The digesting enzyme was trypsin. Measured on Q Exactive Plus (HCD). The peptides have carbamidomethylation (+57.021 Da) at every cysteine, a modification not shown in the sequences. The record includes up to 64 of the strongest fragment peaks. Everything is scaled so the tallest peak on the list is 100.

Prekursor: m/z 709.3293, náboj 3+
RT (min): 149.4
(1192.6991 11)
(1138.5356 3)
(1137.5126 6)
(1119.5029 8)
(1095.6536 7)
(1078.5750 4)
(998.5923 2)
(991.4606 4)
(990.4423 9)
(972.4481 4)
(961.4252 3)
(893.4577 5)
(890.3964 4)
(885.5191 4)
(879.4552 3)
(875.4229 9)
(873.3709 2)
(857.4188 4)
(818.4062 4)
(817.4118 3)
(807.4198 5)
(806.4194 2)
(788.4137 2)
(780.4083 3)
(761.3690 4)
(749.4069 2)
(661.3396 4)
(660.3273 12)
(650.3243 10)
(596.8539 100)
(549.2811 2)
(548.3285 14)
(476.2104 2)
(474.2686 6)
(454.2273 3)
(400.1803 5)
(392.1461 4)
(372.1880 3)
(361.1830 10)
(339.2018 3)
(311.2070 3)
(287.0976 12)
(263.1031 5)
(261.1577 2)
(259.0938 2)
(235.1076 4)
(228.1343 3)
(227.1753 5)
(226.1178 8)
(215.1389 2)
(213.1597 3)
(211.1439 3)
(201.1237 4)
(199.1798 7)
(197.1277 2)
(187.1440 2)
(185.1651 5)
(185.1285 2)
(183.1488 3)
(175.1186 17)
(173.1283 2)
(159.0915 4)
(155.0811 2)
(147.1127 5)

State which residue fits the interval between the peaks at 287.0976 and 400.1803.
Taking the difference yields 113.0827, in agreement with leucine or isoleucine (L/I), residue mass 113.0841.

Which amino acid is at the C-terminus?
R, arginine.

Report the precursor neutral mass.
(m/z − 1.00728) × 3 = 2124.966 Da.

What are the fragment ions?
175.1186 y(1); 361.1830 y(3); 474.2686 y(4); 660.3273 y(6); 761.3690 y(7); 818.4062 y(8); 875.4229 y(9); 990.4423 y(10); 1137.5126 y(11); 287.0976 b(3); 400.1803 b(4); 890.3964 b(8); 372.1880 y(7)-H2O++; 857.4188 y(9)-H2O; 873.3709 b(8)-NH3; 972.4481 b(9)-NH3; 1119.5029 b(10)-NH3; 392.1461 internal EDF

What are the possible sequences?
DGNLVEDFVFDGGTGEIADR, 0.99

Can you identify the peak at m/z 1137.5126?
m/z 1137.5126 is labelled y(11), which refers to the last 11 residues (FDGGTGEIADR), charge 1+.